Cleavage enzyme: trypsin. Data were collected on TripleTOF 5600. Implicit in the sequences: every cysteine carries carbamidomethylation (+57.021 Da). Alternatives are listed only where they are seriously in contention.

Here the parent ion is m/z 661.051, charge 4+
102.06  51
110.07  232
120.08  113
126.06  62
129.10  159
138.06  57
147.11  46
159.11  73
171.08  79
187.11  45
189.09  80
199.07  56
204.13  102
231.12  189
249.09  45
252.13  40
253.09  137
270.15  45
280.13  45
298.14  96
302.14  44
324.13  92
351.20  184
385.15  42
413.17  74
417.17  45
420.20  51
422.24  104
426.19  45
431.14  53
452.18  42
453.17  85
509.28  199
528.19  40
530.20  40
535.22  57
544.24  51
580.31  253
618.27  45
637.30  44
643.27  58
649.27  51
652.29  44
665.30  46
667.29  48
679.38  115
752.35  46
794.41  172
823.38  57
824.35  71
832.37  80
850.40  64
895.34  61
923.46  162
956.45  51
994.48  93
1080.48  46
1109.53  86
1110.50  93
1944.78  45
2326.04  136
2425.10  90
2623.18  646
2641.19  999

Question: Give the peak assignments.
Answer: 2641.19 -> prec, 580.31 -> y6, 110.07 -> imm(H), 509.28 -> y5, 351.20 -> y3, 794.41 -> y8, 923.46 -> y9, 129.10 -> y1-H2O, 2326.04 -> y23, 679.38 -> y7, 120.08 -> imm(F), 422.24 -> y4, 204.13 -> y2, 298.14 -> b3-H2O, 994.48 -> y10, 324.13 -> int AHD, 2425.10 -> y24, 1109.53 -> y11, 189.09 -> a2, 832.37 -> b25 3+, 413.17 -> b4-H2O, 824.35 -> b16 2+, 199.07 -> b2-H2O, 187.11 -> y2-NH3, 1944.78 -> b19-H2O, 618.27 -> b12-H2O 2+, 302.14 -> int SVD, 528.19 -> b5-H2O

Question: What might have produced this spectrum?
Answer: ESVDDGKHEANAAAHDAEDVASAFGK (secure)

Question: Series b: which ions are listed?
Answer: b16 and b25.

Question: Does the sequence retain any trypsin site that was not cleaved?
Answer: Cleavage did not occur after K7; the total is 1.